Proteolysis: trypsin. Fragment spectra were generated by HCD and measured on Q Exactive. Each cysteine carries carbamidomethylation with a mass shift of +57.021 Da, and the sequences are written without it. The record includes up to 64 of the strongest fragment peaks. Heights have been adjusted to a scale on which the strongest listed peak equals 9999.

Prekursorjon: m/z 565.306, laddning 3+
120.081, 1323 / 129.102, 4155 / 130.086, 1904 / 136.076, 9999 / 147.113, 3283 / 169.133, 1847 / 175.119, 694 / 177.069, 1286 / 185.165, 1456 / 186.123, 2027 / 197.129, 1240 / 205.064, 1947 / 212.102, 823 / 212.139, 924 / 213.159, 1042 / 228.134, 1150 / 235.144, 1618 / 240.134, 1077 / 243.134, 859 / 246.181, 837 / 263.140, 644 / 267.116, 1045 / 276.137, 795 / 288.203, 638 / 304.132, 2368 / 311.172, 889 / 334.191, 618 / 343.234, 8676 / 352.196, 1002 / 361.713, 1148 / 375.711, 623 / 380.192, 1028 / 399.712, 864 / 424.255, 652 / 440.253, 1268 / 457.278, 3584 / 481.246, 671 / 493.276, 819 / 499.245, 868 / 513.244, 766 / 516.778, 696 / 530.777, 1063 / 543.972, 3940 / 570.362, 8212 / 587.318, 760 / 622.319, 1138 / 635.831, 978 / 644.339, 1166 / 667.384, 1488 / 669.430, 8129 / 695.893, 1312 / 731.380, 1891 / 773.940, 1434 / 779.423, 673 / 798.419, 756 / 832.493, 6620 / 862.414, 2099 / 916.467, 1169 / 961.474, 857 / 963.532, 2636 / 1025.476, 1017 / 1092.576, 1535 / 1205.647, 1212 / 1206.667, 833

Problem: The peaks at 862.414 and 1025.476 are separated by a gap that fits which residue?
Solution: They sit 163.062 apart, and that matches tyrosine (Y) (residue mass 163.063).

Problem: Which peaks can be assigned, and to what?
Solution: 129.102 (y1-H2O) | 130.086 (y1-NH3) | 136.076 (imm. Y) | 147.113 (y1) | 169.133 (internal PV-CO) | 177.069 (a2) | 185.165 (internal VL-CO) | 186.123 (internal GK) | 197.129 (internal PV) | 205.064 (b2) | 212.102 (internal NP) | 213.159 (internal VL) | 228.134 (internal LN) | 235.144 (internal YV-CO) | 240.134 (b3-CH4SO) | 243.134 (internal LE) | 246.181 (y2) | 263.140 (internal YV) | 276.137 (a3) | 304.132 (b3) | 311.172 (internal NPV) | 343.234 (y3) | 424.255 (internal VLNP) | 440.253 (y4-NH3) | 457.278 (y4) | 513.244 (b9++) | 543.972 (parent-CH4SO+++) | 570.362 (y5) | 667.384 (y11++) | 669.430 (y6) | 695.893 (y12++) | 731.380 (b7) | 773.940 (y14++) | 798.419 (b8-CH4SO) | 832.493 (y7) | 862.414 (b8) | 961.474 (b9-CH4SO) | 963.532 (y8) | 1025.476 (b9) | 1092.576 (y9)

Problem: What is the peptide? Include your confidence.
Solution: M[Oxidation]GVGKLEMYVLNPVK - confident

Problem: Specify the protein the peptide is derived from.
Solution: Microtubule-associated protein 1B (MAP1B, P46821, Homo sapiens), residues 415 to 429; the same sequence is also encoded elsewhere (other genes: 1).

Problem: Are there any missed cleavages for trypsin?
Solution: 1 missed, following K5.

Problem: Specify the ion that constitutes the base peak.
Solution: What appears at m/z 136.076 is imm. Y, namely the immonium ion of tyrosine.